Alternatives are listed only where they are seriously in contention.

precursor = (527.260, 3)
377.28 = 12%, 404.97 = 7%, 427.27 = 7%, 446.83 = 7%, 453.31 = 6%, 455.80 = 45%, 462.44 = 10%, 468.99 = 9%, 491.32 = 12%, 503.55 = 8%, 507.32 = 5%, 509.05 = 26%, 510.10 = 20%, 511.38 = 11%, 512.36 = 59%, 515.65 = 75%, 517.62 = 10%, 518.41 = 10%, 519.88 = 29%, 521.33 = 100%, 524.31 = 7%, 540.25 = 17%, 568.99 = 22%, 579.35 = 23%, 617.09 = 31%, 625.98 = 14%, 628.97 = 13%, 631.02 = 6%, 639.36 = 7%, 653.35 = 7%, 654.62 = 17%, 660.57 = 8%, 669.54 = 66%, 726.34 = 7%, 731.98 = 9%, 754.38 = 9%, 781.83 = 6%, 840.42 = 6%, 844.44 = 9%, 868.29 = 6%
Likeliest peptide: QNSNLLRDDFAMR (confidence 0.99)
PTMs: none; Monoisotopic mass: 1578.7573 Da; Bond coverage: 10 of 12; Order taken from the database: A11-R13
Fragment assignments:
377.28	y3
427.27	b4-NH3
455.80	y7++
462.44	b8-H2O++
507.32	y4-NH3
512.36	y8++
519.88	b9-H2O++
521.33	prec-H2O+++
524.31	y4
540.25	b5-NH3
568.99	y9++
625.98	y10++
628.97	b11-H2O++
639.36	y5
653.35	b6-NH3
669.54	y11++
726.34	y12++
754.38	y6

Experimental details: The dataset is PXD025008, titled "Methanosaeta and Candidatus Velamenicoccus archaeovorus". Sample details: run type: fraction series; organism: Methanosaeta and Candidatus Velamenicoccus archaeovorus (enrichment culture); material: cells; medium: methanogenic medium with limonene as carbon source; extract: 10 000 S pellet (10kS cells); fraction: gel slice 01. Proteins were cut into peptides with trypsin. Data were collected with CID fragmentation on LTQ Orbitrap Velos. The fragment scans are low resolution (about ±0.5 m/z).